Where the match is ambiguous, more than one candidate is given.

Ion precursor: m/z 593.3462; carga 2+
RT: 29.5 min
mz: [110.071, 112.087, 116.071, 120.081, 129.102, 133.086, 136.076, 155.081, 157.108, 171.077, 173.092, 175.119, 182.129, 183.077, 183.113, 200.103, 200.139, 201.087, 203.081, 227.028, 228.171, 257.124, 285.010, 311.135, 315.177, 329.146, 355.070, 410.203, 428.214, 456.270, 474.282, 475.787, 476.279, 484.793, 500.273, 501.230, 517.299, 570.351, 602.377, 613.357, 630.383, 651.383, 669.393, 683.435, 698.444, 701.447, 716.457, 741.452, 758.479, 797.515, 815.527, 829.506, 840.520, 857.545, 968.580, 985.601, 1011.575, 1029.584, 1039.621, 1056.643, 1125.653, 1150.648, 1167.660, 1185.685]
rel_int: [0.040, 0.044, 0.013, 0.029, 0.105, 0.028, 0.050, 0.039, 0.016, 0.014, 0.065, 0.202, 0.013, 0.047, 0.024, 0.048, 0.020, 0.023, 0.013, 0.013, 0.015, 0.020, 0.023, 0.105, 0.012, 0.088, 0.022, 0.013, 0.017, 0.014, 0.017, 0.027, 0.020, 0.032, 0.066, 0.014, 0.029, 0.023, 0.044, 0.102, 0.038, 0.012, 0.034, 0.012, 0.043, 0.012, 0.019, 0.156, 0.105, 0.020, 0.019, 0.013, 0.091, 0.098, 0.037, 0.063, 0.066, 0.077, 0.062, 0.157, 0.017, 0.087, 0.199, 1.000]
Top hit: EAQVKIWRR
Est. probability: 99%
Calculated mass: 1184.6778 Da | Intensity explained: 71% | Cleavages seen: 7 of 8 | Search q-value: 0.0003 | Precursor neutral mass: 1184.678 Da | Residues the ladder does not order: W7-R8
Peak labels: 112.087: imm(R-NH3), 157.108: y1-H2O, 173.092: a2, 175.119: y1, 183.077: b2-H2O, 200.103: int. AQ, 201.087: b2, 228.171: int. VK, 311.135: b3-H2O, 329.146: b3, 410.203: b4-H2O, 428.214: b4, 456.270: int. IWR, 484.793: y7-NH3^2, 500.273: y3-NH3, 517.299: y3, 613.357: y4-NH3, 630.383: y4, 651.383: b6-H2O, 669.393: b6, 741.452: y5-NH3, 758.479: y5, 840.520: y6-NH3, 857.545: y6, 968.580: y7-NH3, 985.601: y7, 1011.575: b8, 1039.621: y8-NH3, 1056.643: y8, 1185.685: prec

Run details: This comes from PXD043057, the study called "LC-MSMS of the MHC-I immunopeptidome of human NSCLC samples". The sample analysed here came from Homo sapiens. Sample details: material: lung tumor tissue; clinical group: non-small cell lung carcinoma; extract: MHC class I immunoprecipitation (W6/32), eluted peptides. Protease treatment was omitted before the peptides were measured. Source instrument: orbitrap.